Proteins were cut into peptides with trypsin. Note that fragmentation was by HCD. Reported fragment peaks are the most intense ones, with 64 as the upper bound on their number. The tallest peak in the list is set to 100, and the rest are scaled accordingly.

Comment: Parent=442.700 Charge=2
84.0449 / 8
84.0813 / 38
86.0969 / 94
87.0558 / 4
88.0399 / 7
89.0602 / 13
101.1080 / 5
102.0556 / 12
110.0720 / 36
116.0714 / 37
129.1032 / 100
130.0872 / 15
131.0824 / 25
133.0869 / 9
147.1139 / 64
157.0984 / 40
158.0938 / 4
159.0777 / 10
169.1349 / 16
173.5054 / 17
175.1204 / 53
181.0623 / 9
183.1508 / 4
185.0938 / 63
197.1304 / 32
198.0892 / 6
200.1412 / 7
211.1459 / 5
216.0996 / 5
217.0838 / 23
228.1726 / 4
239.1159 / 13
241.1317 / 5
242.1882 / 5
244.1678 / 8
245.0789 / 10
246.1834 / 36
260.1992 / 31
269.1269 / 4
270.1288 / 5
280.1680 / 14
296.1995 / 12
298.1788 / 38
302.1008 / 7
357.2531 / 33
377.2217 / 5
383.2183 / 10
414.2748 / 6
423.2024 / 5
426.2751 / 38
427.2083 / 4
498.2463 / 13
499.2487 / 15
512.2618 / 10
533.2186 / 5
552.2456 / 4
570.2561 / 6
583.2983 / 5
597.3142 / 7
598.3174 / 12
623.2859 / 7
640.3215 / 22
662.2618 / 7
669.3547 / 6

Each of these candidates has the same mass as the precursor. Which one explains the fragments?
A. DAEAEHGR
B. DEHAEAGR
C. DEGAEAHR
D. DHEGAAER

Answer C: DEGAEAHR. For the b and y ions, the match counts are 2 for A, 3 for B, 7 for C and 1 for D.

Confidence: secure
What each peak is: 175.12 [y1] | 110.07 [Imm-H] | 217.08 [a2] | 640.32 [y6] | 102.06 [Imm-E] | 383.22 [y3] | 245.08 [b2] | 512.26 [y4] | 84.04 [Imm-E-H2O] | 302.10 [b3] | 88.04 [a1] | 583.30 [y5] | 158.09 [y1-NH3]
Probable co-eluting peptide: GGTAVAHDR, charge 2, m/z 442.23; its peaks: 216.10 [b3] | 427.21 [y3] | 498.25 [y4] | 597.31 [y5]